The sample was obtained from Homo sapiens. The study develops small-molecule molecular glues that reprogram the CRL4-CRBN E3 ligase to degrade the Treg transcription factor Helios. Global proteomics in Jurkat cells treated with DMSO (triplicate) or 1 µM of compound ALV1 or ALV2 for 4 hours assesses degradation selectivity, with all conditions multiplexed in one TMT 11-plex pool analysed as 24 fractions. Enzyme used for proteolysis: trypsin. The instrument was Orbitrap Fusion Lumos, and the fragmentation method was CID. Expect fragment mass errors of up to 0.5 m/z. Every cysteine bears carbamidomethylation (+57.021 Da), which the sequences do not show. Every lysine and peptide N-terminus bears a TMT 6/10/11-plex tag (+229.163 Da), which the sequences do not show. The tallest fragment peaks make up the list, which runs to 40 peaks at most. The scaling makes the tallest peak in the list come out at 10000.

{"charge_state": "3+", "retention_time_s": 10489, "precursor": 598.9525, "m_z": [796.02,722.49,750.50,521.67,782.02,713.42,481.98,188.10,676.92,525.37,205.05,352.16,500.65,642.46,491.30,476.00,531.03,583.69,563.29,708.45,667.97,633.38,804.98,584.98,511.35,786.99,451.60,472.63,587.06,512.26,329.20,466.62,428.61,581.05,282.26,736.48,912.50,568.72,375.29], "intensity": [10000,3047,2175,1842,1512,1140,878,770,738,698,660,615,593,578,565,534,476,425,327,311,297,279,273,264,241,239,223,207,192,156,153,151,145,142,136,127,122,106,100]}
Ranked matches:
- VPHWYHFSCFW: 0.99
PTMs: only the fixed ones
Monoisotopic mass: 1793.8340 Da
Precursor error: +1.0 ppm
Explained intensity: 60%
Backbone bonds with an ion: 7 of 10
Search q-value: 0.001
Protein match: Poly [ADP-ribose] polymerase 1 (PARP1, P09874)
Stretches of unproven order: P2-H3, W4-Y5, F7-S8
Peak labels: {"205.05": "y1", "329.20": "b1", "352.16": "y2", "481.98": "b9^3", "525.37": "b6^2", "563.29": "b3", "633.38": "b8-18^2", "642.46": "b8^2", "713.42": "b9-18^2", "722.49": "b9^2", "786.99": "b10-18^2", "796.02": "b10^2", "912.50": "b5"}